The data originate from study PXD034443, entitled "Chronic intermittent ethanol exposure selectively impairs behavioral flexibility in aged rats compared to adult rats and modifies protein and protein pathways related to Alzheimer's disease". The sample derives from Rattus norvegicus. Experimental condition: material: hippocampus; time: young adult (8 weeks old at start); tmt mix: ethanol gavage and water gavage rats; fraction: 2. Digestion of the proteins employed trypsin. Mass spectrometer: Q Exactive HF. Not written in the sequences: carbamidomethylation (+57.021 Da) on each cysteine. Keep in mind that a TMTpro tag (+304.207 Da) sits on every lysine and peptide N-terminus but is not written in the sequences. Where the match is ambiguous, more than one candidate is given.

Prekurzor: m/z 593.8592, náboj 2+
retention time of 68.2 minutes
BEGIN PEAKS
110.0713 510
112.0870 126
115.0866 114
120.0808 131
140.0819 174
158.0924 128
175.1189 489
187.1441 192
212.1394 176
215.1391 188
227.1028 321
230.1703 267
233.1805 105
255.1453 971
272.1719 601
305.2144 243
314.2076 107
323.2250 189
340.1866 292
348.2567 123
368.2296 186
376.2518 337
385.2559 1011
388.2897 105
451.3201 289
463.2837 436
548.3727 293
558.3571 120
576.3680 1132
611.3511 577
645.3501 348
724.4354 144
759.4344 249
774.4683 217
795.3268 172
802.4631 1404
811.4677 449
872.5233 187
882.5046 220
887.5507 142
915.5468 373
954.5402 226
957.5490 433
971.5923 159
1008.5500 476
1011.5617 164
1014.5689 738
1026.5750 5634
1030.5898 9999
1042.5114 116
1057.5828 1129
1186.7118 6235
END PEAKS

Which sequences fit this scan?
#1 ASLPELPR (very strong)

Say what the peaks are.
prec	1186.71
b5	802.46
b3	576.37
y3	385.26
y2-NH3	255.15
y2	272.17
y5	611.35
y1	175.12
y7	811.47
b2	463.28
b6	915.55
b1	376.25
a3	548.37
int LPE	340.19
cleaved tag	305.21
a5	774.47
y3-NH3	368.23
y6	724.44
a6	887.55
y1-NH3	158.09
Imm-R-NH3	112.09
a1	348.26
b3-H2O	558.36

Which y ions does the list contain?
y1, y2, y3, y5, y6 and y7.

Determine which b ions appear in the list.
b1, b2, b3, b5 and b6.

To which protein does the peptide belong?
WAS/WASL interacting protein family, member 2 (Wipf2, D3ZUD3), residues 143 to 150 (not unique: other genes encoding it, 1).